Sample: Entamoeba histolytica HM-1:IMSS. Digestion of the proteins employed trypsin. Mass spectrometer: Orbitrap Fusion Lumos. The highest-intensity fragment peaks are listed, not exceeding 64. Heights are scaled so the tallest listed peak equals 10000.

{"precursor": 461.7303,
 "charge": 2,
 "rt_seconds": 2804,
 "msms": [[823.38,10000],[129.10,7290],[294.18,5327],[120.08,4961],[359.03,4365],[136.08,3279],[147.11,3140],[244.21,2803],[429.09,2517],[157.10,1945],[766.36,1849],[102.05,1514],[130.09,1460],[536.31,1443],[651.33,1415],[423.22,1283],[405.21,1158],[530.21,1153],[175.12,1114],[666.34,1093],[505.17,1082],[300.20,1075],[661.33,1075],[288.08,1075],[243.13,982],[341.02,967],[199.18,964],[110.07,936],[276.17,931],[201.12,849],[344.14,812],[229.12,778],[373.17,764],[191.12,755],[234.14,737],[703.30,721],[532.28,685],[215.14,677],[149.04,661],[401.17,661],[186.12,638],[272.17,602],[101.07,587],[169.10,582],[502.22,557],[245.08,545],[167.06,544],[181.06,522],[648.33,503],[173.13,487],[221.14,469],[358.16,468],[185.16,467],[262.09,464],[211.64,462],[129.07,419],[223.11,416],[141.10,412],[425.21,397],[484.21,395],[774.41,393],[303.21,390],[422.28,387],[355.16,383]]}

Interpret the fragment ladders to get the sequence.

The neutral mass is 921.446 Da for the 2+ precursor at m/z 461.7303.

From the C-terminus, the y series, with water plus one proton (19.018) as its origin:
y1 147.11: +128.09 = K
y2 294.18: +147.07 = F
y3 423.22: +129.04 = E
y4 536.31: +113.09 = L/I
y5 651.33: +115.02 = D
y6 766.36: +115.03 = D
y7 823.38: +57.02 = G
From the last y ion up to MH+: 99.07 = V

Assigned peptide VGDDLEFK, theoretical mass 921.444 Da. Caveat: nothing in these steps tells L from I.

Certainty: 99%
Ion assignments:
- E immonium, 102.05
- F immonium, 120.08
- a2, 129.10
- y1-NH3, 130.09
- y1, 147.11
- b2, 157.10
- internal DL-CO, 201.12
- internal LE-CO, 215.14
- internal DL, 229.12
- internal LE, 243.13
- y2-H2O, 276.17
- internal GDD, 288.08
- y2, 294.18
- internal DDL, 344.14
- internal DLE, 358.16
- internal GDDL, 401.17
- y3-H2O, 405.21
- y3, 423.22
- y4, 536.31
- y5, 651.33
- y6, 766.36
- y7, 823.38